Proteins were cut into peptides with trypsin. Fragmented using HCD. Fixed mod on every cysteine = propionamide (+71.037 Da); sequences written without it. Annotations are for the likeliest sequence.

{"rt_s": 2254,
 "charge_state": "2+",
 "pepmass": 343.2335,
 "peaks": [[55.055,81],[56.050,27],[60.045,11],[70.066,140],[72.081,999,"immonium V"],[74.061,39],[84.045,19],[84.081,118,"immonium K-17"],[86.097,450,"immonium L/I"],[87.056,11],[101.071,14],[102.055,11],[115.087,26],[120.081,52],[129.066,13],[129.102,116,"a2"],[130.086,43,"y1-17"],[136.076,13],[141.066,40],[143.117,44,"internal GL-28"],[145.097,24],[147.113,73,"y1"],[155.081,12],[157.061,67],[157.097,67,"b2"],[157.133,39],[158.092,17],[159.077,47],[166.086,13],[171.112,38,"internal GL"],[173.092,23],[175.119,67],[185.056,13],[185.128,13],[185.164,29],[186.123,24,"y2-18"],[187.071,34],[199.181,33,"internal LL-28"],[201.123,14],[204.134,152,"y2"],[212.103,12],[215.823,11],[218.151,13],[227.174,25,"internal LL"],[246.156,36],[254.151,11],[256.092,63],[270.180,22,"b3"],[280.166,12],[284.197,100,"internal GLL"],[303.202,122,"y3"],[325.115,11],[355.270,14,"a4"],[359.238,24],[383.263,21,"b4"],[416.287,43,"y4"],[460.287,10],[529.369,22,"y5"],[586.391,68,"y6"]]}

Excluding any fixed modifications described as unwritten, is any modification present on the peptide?
No, there is none to report.

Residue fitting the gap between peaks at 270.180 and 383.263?
The separation is 113.083, consistent with leucine or isoleucine (L/I) at residue mass 113.084.

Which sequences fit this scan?
- VGLLVGK [confident, 99%]

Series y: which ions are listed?
y1, y2, y3, y4, y5 and y6.

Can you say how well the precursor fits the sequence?
Expected m/z 343.2340; deviation -1.4 ppm.

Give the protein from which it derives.
Uncharacterized protein (PANT1444_LOCUS13040, A0A7S0ETN4, Phaeocystis antarctica), residues 156 to 162.

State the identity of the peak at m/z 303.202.
The signal at m/z 303.202 is annotated y3: the last 3 residues (VGK), charge 1+.